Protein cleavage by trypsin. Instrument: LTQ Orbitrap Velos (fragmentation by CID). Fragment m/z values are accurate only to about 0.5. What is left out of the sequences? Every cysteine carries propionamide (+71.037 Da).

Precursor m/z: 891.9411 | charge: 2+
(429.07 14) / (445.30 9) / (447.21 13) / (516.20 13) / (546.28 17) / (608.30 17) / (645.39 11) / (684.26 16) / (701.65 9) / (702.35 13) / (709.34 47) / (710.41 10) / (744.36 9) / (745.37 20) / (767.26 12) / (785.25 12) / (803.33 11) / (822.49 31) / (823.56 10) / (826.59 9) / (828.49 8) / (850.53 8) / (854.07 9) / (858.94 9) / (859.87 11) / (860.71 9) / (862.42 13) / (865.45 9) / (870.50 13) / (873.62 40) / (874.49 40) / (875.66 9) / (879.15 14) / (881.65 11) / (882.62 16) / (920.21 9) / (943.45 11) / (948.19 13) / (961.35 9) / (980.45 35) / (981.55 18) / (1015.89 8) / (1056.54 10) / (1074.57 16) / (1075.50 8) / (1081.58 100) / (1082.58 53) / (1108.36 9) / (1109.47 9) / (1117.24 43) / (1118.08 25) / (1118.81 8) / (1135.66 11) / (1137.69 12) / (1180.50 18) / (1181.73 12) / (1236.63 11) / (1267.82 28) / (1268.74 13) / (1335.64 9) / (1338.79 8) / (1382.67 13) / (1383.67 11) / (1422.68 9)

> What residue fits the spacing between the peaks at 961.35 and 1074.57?
A gap of 113.22 fits leucine or isoleucine (L/I), residue mass 113.08.

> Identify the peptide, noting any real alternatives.
SPDTDSVTSAITYANLK
Confidence: very strong

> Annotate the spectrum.
y4 (445.30), y8^2+ (447.21), b5 (516.20), y5 (608.30), b7-18 (684.26), b7 (702.35), y6 (709.34), y6 13C (710.41), b8-18 (785.25), b8 (803.33), y7 (822.49), y7 13C (823.56), b10-18 (943.45), b10 (961.35), y9 (980.45), y9 13C (981.55), b11-18 (1056.54), b11 (1074.57), b11 13C (1075.50), y10 (1081.58), y10 13C (1082.58), y11 (1180.50), y12 (1267.82), y12 13C (1268.74), y13 (1382.67), y13 13C (1383.67)